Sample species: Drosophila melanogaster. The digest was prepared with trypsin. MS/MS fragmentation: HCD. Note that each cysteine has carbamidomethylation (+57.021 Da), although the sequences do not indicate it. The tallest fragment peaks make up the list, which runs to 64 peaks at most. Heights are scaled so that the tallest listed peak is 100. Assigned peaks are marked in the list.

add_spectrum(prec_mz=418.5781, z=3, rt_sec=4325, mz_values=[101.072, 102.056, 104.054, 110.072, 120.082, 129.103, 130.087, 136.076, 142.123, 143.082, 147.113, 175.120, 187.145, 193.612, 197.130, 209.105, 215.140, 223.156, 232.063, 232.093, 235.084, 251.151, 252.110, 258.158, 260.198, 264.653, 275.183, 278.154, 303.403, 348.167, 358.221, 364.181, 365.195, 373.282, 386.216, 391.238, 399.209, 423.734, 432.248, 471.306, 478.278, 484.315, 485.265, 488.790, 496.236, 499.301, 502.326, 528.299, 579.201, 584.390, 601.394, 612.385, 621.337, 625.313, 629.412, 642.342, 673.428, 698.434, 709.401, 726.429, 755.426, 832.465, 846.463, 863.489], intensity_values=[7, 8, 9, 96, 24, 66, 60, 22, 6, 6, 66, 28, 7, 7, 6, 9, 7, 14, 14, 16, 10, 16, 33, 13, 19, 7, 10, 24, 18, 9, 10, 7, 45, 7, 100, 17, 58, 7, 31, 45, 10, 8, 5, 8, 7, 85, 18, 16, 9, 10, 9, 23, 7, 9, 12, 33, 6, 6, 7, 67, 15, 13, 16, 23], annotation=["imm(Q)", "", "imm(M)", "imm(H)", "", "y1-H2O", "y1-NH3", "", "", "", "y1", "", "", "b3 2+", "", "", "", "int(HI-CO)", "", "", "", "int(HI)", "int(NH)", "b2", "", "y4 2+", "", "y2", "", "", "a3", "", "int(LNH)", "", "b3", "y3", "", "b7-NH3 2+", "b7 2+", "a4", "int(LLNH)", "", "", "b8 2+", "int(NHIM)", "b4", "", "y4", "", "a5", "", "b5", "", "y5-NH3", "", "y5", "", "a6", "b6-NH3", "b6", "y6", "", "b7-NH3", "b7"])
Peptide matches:
- RTQLLNHIMK (confidence 0.99)
Theoretical neutral mass: 1252.7074 Da | Share of listed intensity explained: 73% | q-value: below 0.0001 | Taxon: Drosophila melanogaster
Probably mixed in: NTAHCAVEILK (3+, m/z 419.22): y2 260.198, y3 373.282, y4 502.326, y5 601.394, y7 832.465